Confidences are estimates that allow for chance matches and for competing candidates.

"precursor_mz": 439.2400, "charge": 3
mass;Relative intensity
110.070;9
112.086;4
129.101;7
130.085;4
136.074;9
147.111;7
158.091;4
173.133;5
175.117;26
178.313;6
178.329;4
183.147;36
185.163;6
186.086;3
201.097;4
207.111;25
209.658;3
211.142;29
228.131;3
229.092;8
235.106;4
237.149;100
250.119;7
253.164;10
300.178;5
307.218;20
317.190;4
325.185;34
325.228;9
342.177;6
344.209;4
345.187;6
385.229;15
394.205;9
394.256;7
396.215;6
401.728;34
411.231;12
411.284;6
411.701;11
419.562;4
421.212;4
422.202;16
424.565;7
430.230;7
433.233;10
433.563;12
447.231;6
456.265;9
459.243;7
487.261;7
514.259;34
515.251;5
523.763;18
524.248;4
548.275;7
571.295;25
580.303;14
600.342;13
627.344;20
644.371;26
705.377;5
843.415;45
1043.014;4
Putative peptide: LREDITDAARR (prob. 99%)
Modified residues: none
Precursor error: -1.7 ppm
Organism: Rhodotorula toruloides
Residues whose order the peaks leave open: L1-R2, T6-D7, A8-R10
Annotated peaks:
* 175.117 = y1
* 237.149 = y4^2
* 345.187 = y6^2
* 401.728 = y7^2
* 459.243 = y8^2
* 523.763 = y9^2
* 514.259 = b4
* 627.344 = b5
* 843.415 = b7
* 571.295 = b10^2
* 158.091 = y1-NH3
* 385.229 = y3-NH3
* 456.265 = y4-NH3
* 515.251 = y9-NH3^2
* 253.164 = b2-NH3
* 433.233 = precursor-H2O^3
* 433.563 = precursor-NH3^3
* 112.086 = imm. R-NH3

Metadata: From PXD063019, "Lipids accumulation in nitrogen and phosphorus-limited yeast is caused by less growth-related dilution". Species listed for the study: Yarrowia lipolytica and Rhodotorula toruloides. Experimental condition: strain: IFO0880; material: cells; method: label-free data-dependent acquisition, Orbitrap Fusion Lumos. enzyme=trypsin. MS2 fragmentation method: HCD.